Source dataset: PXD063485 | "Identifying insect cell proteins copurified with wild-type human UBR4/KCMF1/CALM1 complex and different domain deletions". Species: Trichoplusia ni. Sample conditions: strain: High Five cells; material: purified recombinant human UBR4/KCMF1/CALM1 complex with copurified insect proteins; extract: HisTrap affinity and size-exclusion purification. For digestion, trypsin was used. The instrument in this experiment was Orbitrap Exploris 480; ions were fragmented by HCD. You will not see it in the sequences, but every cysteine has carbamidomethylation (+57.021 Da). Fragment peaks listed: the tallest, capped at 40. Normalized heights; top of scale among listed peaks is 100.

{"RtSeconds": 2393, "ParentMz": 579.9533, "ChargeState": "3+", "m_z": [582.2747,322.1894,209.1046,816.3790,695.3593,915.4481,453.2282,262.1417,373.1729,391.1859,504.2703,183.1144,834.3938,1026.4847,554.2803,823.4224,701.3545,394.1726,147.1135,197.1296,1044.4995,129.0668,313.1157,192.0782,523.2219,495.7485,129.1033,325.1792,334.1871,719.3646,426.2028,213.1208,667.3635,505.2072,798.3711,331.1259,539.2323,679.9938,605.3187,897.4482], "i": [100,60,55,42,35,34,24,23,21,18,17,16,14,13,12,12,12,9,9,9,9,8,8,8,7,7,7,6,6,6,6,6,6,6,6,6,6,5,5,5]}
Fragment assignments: 147.1135 = y1, 262.1417 = y2, 391.1859 = y3, 504.2703 = y4, 605.3187 = y5, 719.3646 = y7, 816.3790 = y8, 915.4481 = y9, 209.1046 = b2, 322.1894 = b3, 453.2282 = b4, 582.2747 = b5, 695.3593 = b6, 823.4224 = b7, 129.1033 = y1-H2O, 373.1729 = y3-H2O, 701.3545 = y7-H2O, 798.3711 = y8-H2O, 1026.4847 = y10-NH3, 554.2803 = a5, 667.3635 = a6, 313.1157 = int. N(-nh3)GGT
Likeliest peptide: AHIMEIQVN(-nh3)GGTIEDK
ID confidence: fair, 75%
Could also be: something unlisted (speculative, 25%)
Neutral mass: 1736.838 Da